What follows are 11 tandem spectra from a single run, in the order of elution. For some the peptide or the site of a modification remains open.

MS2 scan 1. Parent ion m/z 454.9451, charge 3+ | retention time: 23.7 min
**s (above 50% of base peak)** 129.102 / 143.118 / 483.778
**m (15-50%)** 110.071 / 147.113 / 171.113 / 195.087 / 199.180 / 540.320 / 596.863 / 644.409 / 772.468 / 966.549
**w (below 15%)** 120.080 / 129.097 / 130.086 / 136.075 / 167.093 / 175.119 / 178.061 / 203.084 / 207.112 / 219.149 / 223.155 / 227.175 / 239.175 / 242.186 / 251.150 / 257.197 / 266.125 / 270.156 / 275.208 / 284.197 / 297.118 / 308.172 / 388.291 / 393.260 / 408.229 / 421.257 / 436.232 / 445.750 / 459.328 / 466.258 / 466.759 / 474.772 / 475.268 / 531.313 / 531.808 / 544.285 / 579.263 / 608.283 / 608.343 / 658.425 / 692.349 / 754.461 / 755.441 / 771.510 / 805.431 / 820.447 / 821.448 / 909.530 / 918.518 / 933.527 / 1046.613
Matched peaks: 110.07 = imm H, 129.10 = y1-H2O, 130.09 = y1-NH3, 143.12 = a2, 147.11 = y1, 167.09 = internal GH-CO, 171.11 = b2, 195.09 = internal GH, 199.18 = internal II-CO, 227.18 = internal II, 242.19 = internal LK, 257.20 = y2-H2O, 266.13 = internal HQ, 275.21 = y2, 284.20 = b3, 308.17 = internal IGH, 388.29 = y3, 421.26 = internal IIGH, 436.23 = internal IGHQ, 459.33 = y4, 475.27 = y9-NH3(2+), 483.78 = y9(2+), 531.81 = y10-NH3(2+), 540.32 = y10(2+), 596.86 = y11(2+), 644.41 = y6, 755.44 = y7-NH3, 772.47 = y7, 909.53 = y8, 966.55 = y9
Best candidate: GIIIGHQGQALKK 99%
Formula: C61H107N19O16 | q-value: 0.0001 | Organism: Prevotella intermedia

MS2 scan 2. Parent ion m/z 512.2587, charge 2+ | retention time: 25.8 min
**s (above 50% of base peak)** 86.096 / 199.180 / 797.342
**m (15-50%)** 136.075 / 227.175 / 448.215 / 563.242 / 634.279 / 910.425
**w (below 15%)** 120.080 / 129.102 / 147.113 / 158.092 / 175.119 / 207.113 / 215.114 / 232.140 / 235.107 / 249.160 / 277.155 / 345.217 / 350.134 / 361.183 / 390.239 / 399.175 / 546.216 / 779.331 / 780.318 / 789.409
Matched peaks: 86.10 = imm L/I, 136.08 = imm Y, 158.09 = y1-NH3, 175.12 = y1, 199.18 = a2, 207.11 = internal YA-CO, 215.11 = y2-NH3, 227.18 = b2, 232.14 = y2, 235.11 = internal YA, 249.16 = internal LY-CO, 277.16 = internal LY, 350.13 = internal YAD, 361.18 = y3, 390.24 = b3, 399.18 = y7(2+), 448.22 = y4, 546.22 = y5-NH3, 563.24 = y5, 634.28 = y6, 779.33 = y7-H2O, 780.32 = y7-NH3, 797.34 = y7, 910.43 = y8
Best candidate: ILYADSEGR 99%
Formula: C44H70N12O16 | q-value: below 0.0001 | Organism: Prevotella intermedia

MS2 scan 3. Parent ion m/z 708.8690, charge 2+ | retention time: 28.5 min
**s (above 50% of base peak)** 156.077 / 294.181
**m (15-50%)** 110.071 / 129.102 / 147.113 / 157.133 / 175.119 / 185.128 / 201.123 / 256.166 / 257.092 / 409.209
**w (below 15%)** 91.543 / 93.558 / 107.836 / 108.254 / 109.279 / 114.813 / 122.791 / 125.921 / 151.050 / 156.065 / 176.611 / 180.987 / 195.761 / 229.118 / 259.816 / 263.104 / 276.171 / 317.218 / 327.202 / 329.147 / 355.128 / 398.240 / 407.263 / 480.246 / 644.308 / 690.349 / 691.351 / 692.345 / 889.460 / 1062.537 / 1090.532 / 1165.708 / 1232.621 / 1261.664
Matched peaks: 110.07 = imm H, 156.08 = y1, 157.13 = a2, 185.13 = b2, 256.17 = b3, 327.20 = b4, 398.24 = b5, 1062.54 = b10, 1090.53 = y9, 1232.62 = y11, 1261.66 = b12
Best candidate: ALAAAMKEFEAKH 99%
Formula: C63H101N17O18S | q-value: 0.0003 | Organism: Prevotella intermedia

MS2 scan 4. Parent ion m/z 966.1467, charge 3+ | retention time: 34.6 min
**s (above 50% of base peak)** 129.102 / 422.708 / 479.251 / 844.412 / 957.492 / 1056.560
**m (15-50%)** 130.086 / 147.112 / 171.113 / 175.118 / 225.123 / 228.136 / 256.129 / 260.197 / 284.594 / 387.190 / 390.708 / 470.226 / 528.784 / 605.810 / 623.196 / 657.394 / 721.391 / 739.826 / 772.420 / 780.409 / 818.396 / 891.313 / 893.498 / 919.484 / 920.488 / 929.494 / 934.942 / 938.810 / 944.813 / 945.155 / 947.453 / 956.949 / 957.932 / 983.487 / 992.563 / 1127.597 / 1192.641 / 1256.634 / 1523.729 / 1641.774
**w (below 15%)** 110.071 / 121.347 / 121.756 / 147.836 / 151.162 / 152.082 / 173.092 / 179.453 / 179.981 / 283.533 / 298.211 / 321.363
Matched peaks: 129.10 = y1-H2O, 130.09 = y1-NH3, 147.11 = y1, 171.11 = internal VA, 228.14 = internal NI, 260.20 = y2, 387.19 = b7(2+), 422.71 = b8(2+), 479.25 = b9(2+), 528.78 = b10(2+), 605.81 = y10(2+), 657.39 = y6-CH4SO, 721.39 = y6, 772.42 = y7-CH4SO, 780.41 = b8-CH4SO, 844.41 = b8, 893.50 = b9-CH4SO, 919.48 = y8-CH4SO, 929.49 = a9, 944.81 = parent-CH4SO(3+), 945.16 = parent-CH4SO(3+) iso1, 957.49 = b9, 983.49 = y8, 992.56 = b10-CH4SO, 1056.56 = b10, 1127.60 = b11, 1192.64 = b12-CH4SO, 1256.63 = b12
Best candidate: RVGM[Oxidation]AQNALVAETSQNNIFDKGM[Oxidation]ELK 90%
Formula: C121H202N36O42S2 | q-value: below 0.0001 | Organism: Prevotella intermedia

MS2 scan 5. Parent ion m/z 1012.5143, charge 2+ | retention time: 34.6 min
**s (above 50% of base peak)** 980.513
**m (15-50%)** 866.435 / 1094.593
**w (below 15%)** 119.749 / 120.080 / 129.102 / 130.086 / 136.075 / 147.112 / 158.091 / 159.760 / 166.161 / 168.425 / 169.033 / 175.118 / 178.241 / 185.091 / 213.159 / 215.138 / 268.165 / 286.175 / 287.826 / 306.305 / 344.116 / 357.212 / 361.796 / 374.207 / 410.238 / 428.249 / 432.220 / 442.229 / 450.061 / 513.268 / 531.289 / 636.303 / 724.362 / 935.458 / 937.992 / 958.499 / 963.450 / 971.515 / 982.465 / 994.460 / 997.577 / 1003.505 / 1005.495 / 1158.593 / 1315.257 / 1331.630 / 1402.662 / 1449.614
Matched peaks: 136.08 = imm Y, 158.09 = y1-NH3, 175.12 = y1, 268.17 = b3-H2O, 286.18 = b3, 357.21 = b4, 410.24 = b5-H2O, 428.25 = b5, 432.22 = y4, 531.29 = y5, 866.44 = y8, 963.45 = y9-H2O, 980.51 = parent-CH4SO(2+), 1003.51 = parent-H2O(2+), 1094.59 = b11-CH4SO, 1158.59 = b11
Best candidate: ATIAALAQM[Oxidation]RDAYTVAGER 90%
Formula: C85H142N26O29S | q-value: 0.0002 | Organism: Prevotella intermedia

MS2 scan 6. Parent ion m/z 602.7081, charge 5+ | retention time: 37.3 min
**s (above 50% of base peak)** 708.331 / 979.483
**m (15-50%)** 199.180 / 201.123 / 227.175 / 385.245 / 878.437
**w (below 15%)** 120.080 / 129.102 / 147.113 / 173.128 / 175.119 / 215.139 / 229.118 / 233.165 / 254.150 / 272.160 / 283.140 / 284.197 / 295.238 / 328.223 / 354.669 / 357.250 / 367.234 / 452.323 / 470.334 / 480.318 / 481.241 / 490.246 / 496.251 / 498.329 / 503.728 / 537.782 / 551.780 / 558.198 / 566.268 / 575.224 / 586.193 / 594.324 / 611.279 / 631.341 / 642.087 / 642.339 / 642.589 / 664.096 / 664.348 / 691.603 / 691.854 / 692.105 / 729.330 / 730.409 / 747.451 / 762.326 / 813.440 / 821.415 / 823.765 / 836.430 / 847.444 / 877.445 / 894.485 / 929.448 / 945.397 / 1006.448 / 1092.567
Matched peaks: 120.08 = imm F, 129.10 = y1-H2O, 147.11 = y1, 201.12 = a2, 229.12 = b2, 566.27 = b10-NH3(2+), 747.45 = y6, 894.49 = y7
Best candidate: DLESPSDKYLVHNKDNIFM[Oxidation]TFRPVK 60%

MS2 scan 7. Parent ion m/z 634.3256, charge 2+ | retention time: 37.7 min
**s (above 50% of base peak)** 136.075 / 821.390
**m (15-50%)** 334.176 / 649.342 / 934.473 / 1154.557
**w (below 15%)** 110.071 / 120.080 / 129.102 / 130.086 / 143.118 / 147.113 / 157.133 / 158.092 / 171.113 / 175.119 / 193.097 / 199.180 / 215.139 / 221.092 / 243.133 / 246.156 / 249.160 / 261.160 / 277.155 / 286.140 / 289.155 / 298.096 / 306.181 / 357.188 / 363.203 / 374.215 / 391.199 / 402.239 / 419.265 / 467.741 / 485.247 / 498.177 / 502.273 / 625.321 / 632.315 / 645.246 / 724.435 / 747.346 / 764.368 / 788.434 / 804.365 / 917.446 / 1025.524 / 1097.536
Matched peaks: 120.08 = imm F, 136.08 = imm Y, 143.12 = a2, 158.09 = y1-NH3, 171.11 = b2, 175.12 = y1, 193.10 = internal GY-CO, 221.09 = internal GY, 246.16 = y2, 249.16 = internal YL-CO, 277.16 = internal YL, 286.14 = internal LGD, 306.18 = a3, 334.18 = b3, 357.19 = y3-NH3, 374.22 = y3, 391.20 = internal GYLG, 467.74 = y8(2+), 485.25 = y4-NH3, 502.27 = y4, 625.32 = parent-H2O(2+), 632.32 = y5-NH3, 649.34 = y5, 747.35 = y6-NH3, 764.37 = y6, 804.37 = y7-NH3, 821.39 = y7, 917.45 = y8-NH3, 934.47 = y8, 1097.54 = y9, 1154.56 = y10
Best candidate: LGYLGDFQQAR 99%
Formula: C57H86N16O17 | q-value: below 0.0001

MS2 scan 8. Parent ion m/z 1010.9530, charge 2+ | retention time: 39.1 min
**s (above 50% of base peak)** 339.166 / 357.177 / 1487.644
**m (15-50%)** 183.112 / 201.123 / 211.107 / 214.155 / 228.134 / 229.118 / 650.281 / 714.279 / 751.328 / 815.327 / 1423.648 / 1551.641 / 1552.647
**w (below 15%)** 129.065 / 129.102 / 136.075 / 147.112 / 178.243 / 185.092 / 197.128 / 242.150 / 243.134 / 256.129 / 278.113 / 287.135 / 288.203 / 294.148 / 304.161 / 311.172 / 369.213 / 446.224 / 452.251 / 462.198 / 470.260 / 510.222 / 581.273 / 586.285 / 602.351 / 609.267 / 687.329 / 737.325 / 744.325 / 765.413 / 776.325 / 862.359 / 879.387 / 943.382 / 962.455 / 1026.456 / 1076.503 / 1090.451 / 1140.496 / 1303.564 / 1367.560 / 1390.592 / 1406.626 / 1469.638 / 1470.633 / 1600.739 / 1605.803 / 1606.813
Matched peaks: 129.10 = y1-H2O, 136.08 = imm Y, 147.11 = y1, 185.09 = internal PS, 201.12 = a2, 211.11 = b2-H2O, 214.16 = internal QL-CO, 228.13 = internal VQ, 229.12 = b2, 242.15 = internal QL, 278.11 = internal YN, 287.14 = internal QTG, 294.15 = y2, 339.17 = b3-H2O, 357.18 = b3, 446.22 = y4-CH4SO, 452.25 = b4-H2O, 462.20 = internal PSYN, 470.26 = b4, 510.22 = y4, 609.27 = internal PSYNF, 650.28 = y6-CH4SO, 714.28 = y6, 737.33 = internal PSYNFQ, 744.33 = y13-CH4SO(2+), 751.33 = y7-CH4SO, 776.33 = y13(2+), 815.33 = y7, 879.39 = y8-CH4SO, 943.38 = y8, 1026.46 = y9-CH4SO, 1090.45 = y9, 1140.50 = y10-CH4SO, 1303.56 = y11-CH4SO, 1367.56 = y11, 1390.59 = y12-CH4SO, 1487.64 = y13-CH4SO, 1551.64 = y13, 1552.65 = y13 iso1, 1600.74 = y14-CH4SO
Best candidate: EVQLPSYNFQTGM[Oxidation]SEM[Oxidation]K 99%
Formula: C86H133N21O31S2 | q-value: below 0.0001

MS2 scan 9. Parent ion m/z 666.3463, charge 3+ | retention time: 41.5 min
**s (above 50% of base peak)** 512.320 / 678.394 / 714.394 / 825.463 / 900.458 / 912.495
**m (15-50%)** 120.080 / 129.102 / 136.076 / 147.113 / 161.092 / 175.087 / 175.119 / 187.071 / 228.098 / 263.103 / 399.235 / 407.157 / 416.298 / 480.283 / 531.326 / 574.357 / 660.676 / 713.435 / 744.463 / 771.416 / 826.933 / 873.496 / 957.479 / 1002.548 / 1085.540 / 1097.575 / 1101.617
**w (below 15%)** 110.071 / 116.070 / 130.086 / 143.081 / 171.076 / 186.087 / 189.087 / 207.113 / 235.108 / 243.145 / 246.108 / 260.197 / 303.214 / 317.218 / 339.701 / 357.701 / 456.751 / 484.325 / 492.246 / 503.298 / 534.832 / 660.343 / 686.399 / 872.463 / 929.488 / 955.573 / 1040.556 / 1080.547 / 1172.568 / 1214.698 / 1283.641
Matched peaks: 129.10 = y1-H2O, 130.09 = y1-NH3, 136.08 = imm Y, 147.11 = y1, 161.09 = a2, 171.08 = b2-H2O, 189.09 = b2, 228.10 = b3-H2O, 246.11 = b3, 260.20 = y2, 574.36 = y5, 660.34 = parent-H2O(3+), 660.68 = parent-NH3(3+), 744.46 = y7, 826.93 = y14(2+), 873.50 = y8, 1002.55 = y9, 1101.62 = y10, 1214.70 = y11
Best candidate: STGVYM[Oxidation]QLVEEGIGEKLK 99%
Formula: C87H145N21O30S | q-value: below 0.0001
Probable second peptide in the scan: FDLNKPIWGIK/2 at m/z 665.88, with 263.10 = b2, 317.22 = y3, 503.30 = y4, 713.44 = y6, 955.57 = y8

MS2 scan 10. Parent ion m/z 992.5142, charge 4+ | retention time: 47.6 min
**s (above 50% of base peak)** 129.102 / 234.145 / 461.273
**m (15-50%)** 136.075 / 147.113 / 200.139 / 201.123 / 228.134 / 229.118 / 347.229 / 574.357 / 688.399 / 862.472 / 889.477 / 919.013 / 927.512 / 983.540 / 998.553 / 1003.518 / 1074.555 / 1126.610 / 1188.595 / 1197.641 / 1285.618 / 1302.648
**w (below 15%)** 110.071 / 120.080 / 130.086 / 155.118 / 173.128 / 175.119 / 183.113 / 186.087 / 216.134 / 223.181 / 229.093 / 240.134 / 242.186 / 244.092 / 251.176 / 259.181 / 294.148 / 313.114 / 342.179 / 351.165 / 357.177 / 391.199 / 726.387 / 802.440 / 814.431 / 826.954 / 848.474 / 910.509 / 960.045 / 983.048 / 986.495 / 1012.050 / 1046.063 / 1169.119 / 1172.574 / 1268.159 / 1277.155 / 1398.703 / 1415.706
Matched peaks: 129.10 = y1-H2O, 130.09 = y1-NH3, 147.11 = y1, 173.13 = internal SL-CO, 183.11 = internal SL-H2O, 186.09 = internal AN, 200.14 = internal AK, 201.12 = internal SL, 216.13 = y2-H2O, 228.13 = internal LN, 229.09 = internal NN, 229.12 = internal LD, 234.15 = y2, 242.19 = b2, 244.09 = internal DQ, 342.18 = internal LNN, 347.23 = y3, 357.18 = internal DQL, 461.27 = y4, 574.36 = y5, 688.40 = y6, 802.44 = y7, 814.43 = b7, 826.95 = b16(2+), 862.47 = b17(2+), 889.48 = y8, 910.51 = b18-NH3(2+), 919.01 = b18(2+), 927.51 = b8, 983.05 = b19(2+), 986.50 = y9-NH3, 998.55 = b9, 1003.52 = y9, 1046.06 = b21-H2O(2+), 1074.56 = y10, 1126.61 = b10, 1169.12 = b23(2+), 1188.60 = y11, 1197.64 = b11, 1268.16 = b25-NH3(2+), 1285.62 = y12-NH3, 1302.65 = y12, 1398.70 = y13-NH3
Best candidate: IKSLEDQLAQAKANAAALQGSLDQSLNNANSNNINISK 99%
Formula: C165H280N52O61 | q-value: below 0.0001

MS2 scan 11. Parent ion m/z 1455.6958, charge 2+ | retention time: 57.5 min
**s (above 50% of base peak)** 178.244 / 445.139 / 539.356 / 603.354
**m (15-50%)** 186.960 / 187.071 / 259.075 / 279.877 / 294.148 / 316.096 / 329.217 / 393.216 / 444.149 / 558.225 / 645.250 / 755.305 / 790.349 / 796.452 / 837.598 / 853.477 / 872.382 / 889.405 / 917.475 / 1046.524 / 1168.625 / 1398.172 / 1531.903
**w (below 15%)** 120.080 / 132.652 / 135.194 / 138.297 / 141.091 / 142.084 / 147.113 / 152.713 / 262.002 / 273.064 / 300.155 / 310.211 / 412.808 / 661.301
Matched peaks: 120.08 = imm F, 147.11 = y1, 187.07 = internal GE, 259.08 = b2-NH3, 294.15 = y2, 300.16 = internal GEL, 310.21 = internal PIV, 316.10 = b3-NH3, 329.22 = y3-CH4SO, 393.22 = y3, 445.14 = b4-NH3, 539.36 = y5-CH4SO, 558.23 = b5-NH3, 603.35 = y5, 645.25 = b6-NH3, 796.45 = y7-CH4SO, 853.48 = y8-CH4SO, 872.38 = b8-NH3, 889.41 = b8, 917.48 = y8, 1046.52 = y9, 1168.63 = y11-CH4SO
Best candidate: QM[Oxidation]GELSQVLADIDDFSVEGQEPIVM[Oxidation]K 90%
Formula: C124H200N30O46S2 | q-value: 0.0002 | Organism: Prevotella intermedia

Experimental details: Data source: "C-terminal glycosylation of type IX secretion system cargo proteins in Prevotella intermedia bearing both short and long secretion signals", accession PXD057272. The sample under study is from Prevotella intermedia ATCC 25611 = DSM 20706. Conditions of this sample: strain: ATCC 25611; medium: brain-heart infusion and tryptic soy broth with hemin, vitamin K and cysteine; time: 24 h growth. Enzymatic digestion was performed using trypsin. Analysis was carried out on Orbitrap Fusion Lumos.